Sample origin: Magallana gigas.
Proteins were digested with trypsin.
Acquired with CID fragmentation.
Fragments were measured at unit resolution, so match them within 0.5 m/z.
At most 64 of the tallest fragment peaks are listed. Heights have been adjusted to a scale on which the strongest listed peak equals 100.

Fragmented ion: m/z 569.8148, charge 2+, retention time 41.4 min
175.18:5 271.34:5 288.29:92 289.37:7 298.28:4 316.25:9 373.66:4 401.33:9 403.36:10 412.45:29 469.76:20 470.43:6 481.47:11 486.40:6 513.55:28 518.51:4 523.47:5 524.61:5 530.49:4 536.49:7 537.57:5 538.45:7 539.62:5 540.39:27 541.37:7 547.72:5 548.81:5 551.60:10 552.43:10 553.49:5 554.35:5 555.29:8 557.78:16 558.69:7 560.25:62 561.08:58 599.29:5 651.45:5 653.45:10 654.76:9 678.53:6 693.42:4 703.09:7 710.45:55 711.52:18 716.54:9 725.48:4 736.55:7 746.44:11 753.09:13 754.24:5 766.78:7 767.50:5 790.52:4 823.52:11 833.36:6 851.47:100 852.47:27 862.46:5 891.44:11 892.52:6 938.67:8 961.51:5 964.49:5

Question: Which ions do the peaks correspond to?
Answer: y1 175.18; y2-NH3 271.34; y2 288.29; b3-H2O 298.28; b3 316.25; a4 401.33; y3 403.36; y7 2+ 412.45; y8 2+ 469.76; b5 486.40; y9 2+ 513.55; y4 540.39; y4 13C 541.37; y5 653.45; y6-NH3 693.42; y6 710.45; y6 13C 711.52; b7 736.55; y7 823.52; b8 851.47; b8 13C 852.47; y8 938.67; b9 964.49

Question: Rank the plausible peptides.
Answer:
* ISDIGLHDLR [0.99]

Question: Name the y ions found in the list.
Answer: y1, y2, y3, y4, y5, y6, y7, y8 and y9.

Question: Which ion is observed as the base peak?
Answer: Assignment for m/z 851.47: b8, i.e. the first 8 residues (ISDIGLHD), charge 1+.

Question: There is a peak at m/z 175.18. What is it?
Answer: That peak, m/z 175.18, is y1: the last residue (R), charge 1+.